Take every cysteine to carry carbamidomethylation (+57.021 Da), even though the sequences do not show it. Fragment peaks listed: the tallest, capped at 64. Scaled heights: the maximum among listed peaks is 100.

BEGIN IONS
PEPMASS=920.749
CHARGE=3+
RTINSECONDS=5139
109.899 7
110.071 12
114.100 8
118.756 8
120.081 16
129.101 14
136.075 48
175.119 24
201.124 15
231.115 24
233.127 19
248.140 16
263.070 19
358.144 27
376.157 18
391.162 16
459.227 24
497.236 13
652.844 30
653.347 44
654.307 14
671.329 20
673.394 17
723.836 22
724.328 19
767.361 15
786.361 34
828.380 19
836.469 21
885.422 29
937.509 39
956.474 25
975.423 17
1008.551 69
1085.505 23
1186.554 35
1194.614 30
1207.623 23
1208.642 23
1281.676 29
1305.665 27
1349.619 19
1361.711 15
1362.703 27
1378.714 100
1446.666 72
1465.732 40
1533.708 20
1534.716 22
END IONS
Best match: QFDINLDM[+15.9949]YASPYTEAVDQQHMK
Confidence in the match: very likely
Monoisotopic mass: 2759.2207 Da
Explained intensity: 41%
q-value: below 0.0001
Observed mass: 2759.225 Da
Residues whose order the peaks leave open: Q1-D3, I4-A10, Q19-K23
Annotated peaks: y_5 (671.329) | y_6 (786.361) | y_7 (885.422) | y_8 (956.474) | y_9 (1085.505) | y_10 (1186.554) | y_11 (1349.619) | y_12 (1446.666) | y_12++ (723.836) | y_13 (1533.708) | y_13++ (767.361) | b_3 (391.162) | y_1-H2O (129.101) | y_5-NH3 (654.307) | b_7-H2O (828.380) | b_8-H2O (975.423) | a_2 (248.140) | internal LDM[+15.9949] (376.157) | immonium H (110.071) | immonium F (120.081) | immonium Y (136.075) | y_13 13C (1534.716)

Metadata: The sample comes from Toxoplasma gondii ME49. Sample details: strain: ME49; extract: in-gel tryptic digest. The protease used was trypsin. Which instrument? Orbitrap Eclipse.